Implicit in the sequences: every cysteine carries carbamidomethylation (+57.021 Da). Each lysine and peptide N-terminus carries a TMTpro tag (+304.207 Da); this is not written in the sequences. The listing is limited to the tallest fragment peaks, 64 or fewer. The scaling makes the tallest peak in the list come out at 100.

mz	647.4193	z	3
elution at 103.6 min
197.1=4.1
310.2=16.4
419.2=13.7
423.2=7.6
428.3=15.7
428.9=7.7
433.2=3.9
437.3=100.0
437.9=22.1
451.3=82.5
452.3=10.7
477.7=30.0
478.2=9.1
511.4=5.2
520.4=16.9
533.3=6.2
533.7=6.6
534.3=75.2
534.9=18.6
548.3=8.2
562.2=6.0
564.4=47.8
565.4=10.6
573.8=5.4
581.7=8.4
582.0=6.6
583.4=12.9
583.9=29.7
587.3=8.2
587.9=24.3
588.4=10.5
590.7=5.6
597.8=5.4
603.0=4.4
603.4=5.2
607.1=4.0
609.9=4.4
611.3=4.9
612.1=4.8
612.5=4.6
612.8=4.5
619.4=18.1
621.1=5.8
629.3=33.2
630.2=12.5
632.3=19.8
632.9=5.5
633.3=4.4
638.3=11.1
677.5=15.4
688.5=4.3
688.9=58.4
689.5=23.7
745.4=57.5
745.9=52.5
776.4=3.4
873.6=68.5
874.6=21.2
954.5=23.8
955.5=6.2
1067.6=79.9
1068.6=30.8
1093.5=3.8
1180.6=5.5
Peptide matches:
1. PLGPLDGIPVLLK (prob. 0.99)
Mass error: -0.3 ppm
Matched intensity: 60%
Bond coverage: 5 of 12
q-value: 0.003
Residues the ladder does not order: P1-G7, P9-V10
Peak assignments: y5 2+ (437.3); y1 (451.3); y1 isotope (452.3); b7 2+ (477.7); b8 2+ (534.3); y2 (564.4); y2 isotope (565.4); b9-H2O 2+ (573.8); b10 2+ (632.3); y3 (677.5); b11 2+ (688.9); b12 2+ (745.4); y5 (873.6); y5 isotope (874.6); b7 (954.5); b7 isotope (955.5); b8 (1067.6); b8 isotope (1068.6)

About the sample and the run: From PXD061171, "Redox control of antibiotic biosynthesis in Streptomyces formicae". Taxon: Streptomyces formicae. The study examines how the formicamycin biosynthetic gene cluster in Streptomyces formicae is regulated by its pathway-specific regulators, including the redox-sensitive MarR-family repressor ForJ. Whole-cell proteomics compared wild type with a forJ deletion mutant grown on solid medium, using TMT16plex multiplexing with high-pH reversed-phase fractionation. Conditions of this sample: material: whole-cell biomass; medium: SFM agar; time: 5 days growth. Cleaved with trypsin. Instrument: Orbitrap Eclipse; fragmentation: CID. Fragment tolerance: 0.5 m/z.